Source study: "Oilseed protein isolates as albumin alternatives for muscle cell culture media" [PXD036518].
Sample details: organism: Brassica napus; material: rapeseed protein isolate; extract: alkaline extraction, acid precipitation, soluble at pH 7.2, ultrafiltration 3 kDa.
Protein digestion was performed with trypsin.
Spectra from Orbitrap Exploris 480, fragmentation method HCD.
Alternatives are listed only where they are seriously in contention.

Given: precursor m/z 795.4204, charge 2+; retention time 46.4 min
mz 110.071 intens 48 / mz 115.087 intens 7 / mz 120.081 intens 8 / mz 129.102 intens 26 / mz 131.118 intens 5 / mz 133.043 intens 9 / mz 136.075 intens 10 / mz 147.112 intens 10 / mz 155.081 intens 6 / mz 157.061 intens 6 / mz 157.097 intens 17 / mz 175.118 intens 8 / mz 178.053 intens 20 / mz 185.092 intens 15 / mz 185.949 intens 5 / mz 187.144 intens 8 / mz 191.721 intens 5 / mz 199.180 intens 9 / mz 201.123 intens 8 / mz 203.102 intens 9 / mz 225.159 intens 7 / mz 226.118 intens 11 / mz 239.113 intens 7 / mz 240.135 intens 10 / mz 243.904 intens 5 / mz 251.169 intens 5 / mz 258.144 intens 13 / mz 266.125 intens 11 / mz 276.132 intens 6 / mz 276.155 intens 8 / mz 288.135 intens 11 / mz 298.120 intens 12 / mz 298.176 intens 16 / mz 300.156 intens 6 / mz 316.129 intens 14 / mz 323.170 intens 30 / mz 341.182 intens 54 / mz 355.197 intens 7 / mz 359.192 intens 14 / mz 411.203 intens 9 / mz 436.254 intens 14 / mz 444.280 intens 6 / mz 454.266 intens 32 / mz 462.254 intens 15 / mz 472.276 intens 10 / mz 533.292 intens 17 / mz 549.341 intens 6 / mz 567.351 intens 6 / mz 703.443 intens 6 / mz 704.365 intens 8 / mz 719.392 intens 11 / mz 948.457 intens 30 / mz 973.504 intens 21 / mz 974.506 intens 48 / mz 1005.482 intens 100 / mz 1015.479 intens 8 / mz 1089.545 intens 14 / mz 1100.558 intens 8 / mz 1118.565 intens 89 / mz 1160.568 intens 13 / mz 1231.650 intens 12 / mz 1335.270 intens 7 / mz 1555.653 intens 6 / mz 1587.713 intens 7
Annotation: {"y1 +K": 147.112, "y2 +E": 276.155, "y4 +SV": 462.254, "y5 +A": 533.292, "y7 +SV": 719.392, "y10 +GGD": 948.457, "y11 +G": 1005.482, "y12 +I": 1118.565, "y13 +I": 1231.650, "b2 +GV": 157.097, "b3 +T": 258.144, "b4 +T": 359.192, "b5 +I": 472.276, "y12-H2O": 1100.558, "b3-H2O": 240.135, "b4-H2O": 341.182, "b5-H2O": 454.266, "b6-H2O": 567.351, "a2": 129.102, "a5": 444.280, "int TT-H2O": 185.092, "int VT": 201.123, "int TT": 203.102}
Possible identities:
  GVTTIIGGGDSVASVEK [high]
Modified residues: none | Theoretical neutral mass: 1588.8308 Da | Bonds covered: 11 of 16 | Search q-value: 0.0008 | Source protein: Phosphoglycerate kinase (BnaC02g46710D, A0A078JX92) | Protein positions: 350-366 | Taxon: Brassica napus | Observed mass: 1588.826 Da